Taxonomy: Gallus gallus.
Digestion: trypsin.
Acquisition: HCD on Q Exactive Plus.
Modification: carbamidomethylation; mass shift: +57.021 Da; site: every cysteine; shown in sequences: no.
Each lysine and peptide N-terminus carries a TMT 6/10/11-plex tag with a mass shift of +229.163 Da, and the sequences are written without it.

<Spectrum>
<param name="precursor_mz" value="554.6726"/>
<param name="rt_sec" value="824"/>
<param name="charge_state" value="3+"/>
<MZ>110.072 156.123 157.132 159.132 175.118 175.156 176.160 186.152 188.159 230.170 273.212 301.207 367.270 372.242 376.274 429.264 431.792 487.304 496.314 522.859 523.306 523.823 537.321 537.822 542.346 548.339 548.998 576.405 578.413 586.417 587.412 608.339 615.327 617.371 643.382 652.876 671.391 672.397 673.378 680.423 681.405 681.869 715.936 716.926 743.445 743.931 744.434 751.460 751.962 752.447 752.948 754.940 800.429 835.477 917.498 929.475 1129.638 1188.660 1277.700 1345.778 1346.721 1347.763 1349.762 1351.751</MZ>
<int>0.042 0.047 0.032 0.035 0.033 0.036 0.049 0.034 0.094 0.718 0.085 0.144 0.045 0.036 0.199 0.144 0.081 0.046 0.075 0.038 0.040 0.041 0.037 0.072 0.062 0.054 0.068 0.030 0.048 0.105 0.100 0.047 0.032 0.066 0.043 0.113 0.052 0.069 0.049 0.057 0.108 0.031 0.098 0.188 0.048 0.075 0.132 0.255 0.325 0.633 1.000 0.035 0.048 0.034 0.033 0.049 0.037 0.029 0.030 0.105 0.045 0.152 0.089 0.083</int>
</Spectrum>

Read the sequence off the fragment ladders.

Precursor neutral mass is 1660.996 Da (m/z 554.6726, charge state 3+).

Reading from the N-terminal end, the b series starts at a proton (1.007):
b1 301.207: +300.200 = A with the terminal +229.16
b2 429.264: +128.057 = Q
b3 542.346: +113.082 = L/I
b4 671.391: +129.045 = E
b5 800.429: +129.038 = E
b6 929.475: +129.046 = E
Step from the last b ion to MH+ less water: 714.52 = tentatively K(+229.16) + K(+229.16)

Reading, N- to C-terminus: AQLEEE[714.52 Da] (unresolved stretches are given as masses). Mass does not tell L from I, so L stands for either.

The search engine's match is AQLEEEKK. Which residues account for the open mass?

714.52: K[TMT6plex]K[TMT6plex], 714.516 by calculation
Peptide mass: 1660.997 Da (calculated).

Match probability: 99%
Peak annotations:
* 230.17 = cleaved tag
* 273.21 = a1
* 301.21 = b1
* 367.27 = y2++
* 376.27 = y1
* 429.26 = b2
* 431.79 = y3++
* 487.30 = y4-H2O++
* 496.31 = y4++
* 542.35 = b3
* 549.00 = precursor-NH3+++
* 617.37 = y6++
* 671.39 = b4
* 672.40 = y7-H2O++
* 681.41 = y7++
* 800.43 = b5
* 929.48 = b6